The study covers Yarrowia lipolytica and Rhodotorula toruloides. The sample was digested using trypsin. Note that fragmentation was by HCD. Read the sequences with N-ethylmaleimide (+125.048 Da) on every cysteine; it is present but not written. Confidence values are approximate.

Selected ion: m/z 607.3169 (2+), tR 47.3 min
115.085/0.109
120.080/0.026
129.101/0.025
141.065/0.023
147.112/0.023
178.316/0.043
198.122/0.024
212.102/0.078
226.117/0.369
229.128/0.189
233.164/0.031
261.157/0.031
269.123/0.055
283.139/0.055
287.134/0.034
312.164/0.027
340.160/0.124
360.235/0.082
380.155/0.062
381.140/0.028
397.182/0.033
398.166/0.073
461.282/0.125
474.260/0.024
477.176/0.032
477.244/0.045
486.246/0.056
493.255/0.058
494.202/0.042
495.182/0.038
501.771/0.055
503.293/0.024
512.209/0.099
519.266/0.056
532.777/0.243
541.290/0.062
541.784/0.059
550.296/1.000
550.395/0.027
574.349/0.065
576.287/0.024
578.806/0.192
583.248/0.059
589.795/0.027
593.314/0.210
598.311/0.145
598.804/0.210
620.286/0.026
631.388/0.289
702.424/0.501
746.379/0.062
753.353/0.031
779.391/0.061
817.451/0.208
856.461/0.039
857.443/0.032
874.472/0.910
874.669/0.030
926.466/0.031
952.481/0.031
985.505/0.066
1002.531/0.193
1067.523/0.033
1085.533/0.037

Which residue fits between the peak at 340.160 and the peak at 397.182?
The difference is 57.022, which corresponds to glycine (G), residue mass 57.021.

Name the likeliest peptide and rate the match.
* GGPQGDAGLTGRK (prob. 0.99)

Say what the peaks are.
- 147.112: y(1)
- 360.235: y(3)
- 461.282: y(4)
- 631.388: y(6)
- 702.424: y(7)
- 817.451: y(8)
- 874.472: y(9)
- 1002.531: y(10)
- 501.771: y(10)^2
- 550.296: y(11)^2
- 578.806: y(12)^2
- 212.102: b(3)
- 340.160: b(4)
- 397.182: b(5)
- 512.209: b(6)
- 583.248: b(7)
- 753.353: b(9)
- 1067.523: b(12)
- 129.101: y(1)-H2O
- 856.461: y(9)-H2O
- 857.443: y(9)-NH3
- 985.505: y(10)-NH3
- 493.255: y(10)-NH3^2
- 541.290: y(11)-H2O^2
- 541.784: y(11)-NH3^2
- 380.155: b(5)-NH3
- 494.202: b(6)-H2O
- 495.182: b(6)-NH3
- 312.164: a(4)
- 598.311: parent-H2O^2
- 598.804: parent-NH3^2
- 198.122: internal PQ-CO
- 226.117: internal PQ
- 283.139: internal GPQ
- 398.166: internal PQGD

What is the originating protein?
S-adenosylmethionine synthase (B0I71DRAFT_135352, A0A1D8N7S8, Yarrowia lipolytica), residues 244 to 256 (not unique: other genes encoding it, 4).